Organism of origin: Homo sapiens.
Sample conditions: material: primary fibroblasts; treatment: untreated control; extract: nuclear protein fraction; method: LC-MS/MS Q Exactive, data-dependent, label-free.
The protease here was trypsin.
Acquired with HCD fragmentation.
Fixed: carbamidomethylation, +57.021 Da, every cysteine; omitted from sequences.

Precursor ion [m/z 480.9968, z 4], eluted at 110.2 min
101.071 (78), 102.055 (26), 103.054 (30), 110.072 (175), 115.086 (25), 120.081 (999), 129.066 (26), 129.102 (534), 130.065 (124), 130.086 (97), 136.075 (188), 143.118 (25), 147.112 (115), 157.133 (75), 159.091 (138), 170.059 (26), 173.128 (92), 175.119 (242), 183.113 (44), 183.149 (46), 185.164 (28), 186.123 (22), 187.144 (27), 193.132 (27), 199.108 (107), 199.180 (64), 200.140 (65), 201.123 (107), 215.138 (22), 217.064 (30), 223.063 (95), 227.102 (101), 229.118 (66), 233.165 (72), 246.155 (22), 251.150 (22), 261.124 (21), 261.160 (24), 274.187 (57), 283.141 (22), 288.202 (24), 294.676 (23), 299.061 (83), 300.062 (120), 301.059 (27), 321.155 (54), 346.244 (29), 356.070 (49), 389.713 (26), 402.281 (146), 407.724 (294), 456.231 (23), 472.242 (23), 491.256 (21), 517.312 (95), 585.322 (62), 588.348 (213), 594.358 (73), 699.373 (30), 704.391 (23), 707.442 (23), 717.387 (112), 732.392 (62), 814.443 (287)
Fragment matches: 175.119 y1 +R | 274.187 y2 +V | 402.281 y3 +K | 517.312 y4 +D | 588.348 y5 +A | 294.676 y5++ | 717.387 y6 +E | 814.443 y7 +P | 407.724 y7++ | 193.132 y3-NH3++ | 699.373 y6-H2O | 186.123 internal GK | 199.108 internal PE-CO | 201.123 internal DL-CO | 227.102 internal PE | 229.118 internal DL | 233.165 internal LF-CO | 261.160 internal LF | 102.055 imm. E | 120.081 imm. F | 159.091 imm. W
Top candidate: M(ox)NGKVWDLFPEADKVR
Certainty: high
Modified residues: oxidation on M1
Chemical formula: C86H133N23O25S
Monoisotopic mass: 1919.9564 Da
Precursor mass error: +0.9 ppm
Cleavages seen: 7 of 15
Stretches of unproven order: M1-F9